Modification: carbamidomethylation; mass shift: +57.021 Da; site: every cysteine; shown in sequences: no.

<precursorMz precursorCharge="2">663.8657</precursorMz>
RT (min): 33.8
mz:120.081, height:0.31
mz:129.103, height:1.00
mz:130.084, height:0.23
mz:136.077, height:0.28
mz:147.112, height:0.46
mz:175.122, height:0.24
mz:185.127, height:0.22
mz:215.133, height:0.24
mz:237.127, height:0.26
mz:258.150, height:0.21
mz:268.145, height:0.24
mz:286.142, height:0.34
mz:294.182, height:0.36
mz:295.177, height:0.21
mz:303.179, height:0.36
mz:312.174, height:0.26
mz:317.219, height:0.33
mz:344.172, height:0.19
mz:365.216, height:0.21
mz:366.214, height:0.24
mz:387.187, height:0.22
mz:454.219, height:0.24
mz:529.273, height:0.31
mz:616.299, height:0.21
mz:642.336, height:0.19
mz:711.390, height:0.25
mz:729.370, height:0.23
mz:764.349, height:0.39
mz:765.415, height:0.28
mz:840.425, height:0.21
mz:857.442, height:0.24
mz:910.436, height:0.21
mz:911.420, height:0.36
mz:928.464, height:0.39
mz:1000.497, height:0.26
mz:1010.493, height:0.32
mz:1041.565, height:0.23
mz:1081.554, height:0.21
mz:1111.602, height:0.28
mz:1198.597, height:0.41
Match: KSSSTCLFVAVK
Probability correct: 0.90
Lower-ranked matches: n/a
PTMs: only the fixed ones
Calculated monoisotopic mass: 1325.7013 Da
Share of listed intensity explained: 40%
Backbone bonds with an ion: 7 of 11
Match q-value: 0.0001
Protein match: Serine/threonine-protein kinase MRCK beta (Cdc42bpb, Q7TT50)
Location: 1340-1351
Measured neutral mass: 1325.717 Da
Residues whose order the peaks leave open: S3-L7
Explained peaks:
m/z 129.103: y1-H2O
m/z 147.112: y1
m/z 1198.597: y11
m/z 764.349: b7
m/z 911.420: b8
m/z 286.142: b3-NH3
m/z 317.219: y3
m/z 1010.493: b9
m/z 120.081: immonium F
m/z 1111.602: y10
m/z 130.084: y1-NH3
m/z 1081.554: b10

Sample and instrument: In terms of species, the sample is from Mus musculus. The sample: material: testis; genotype: PRSS37-EGFP knock-in heterozygous; extract: anti-GFP immunoprecipitation. The protease here was trypsin. Instrument of acquisition: TripleTOF 5600.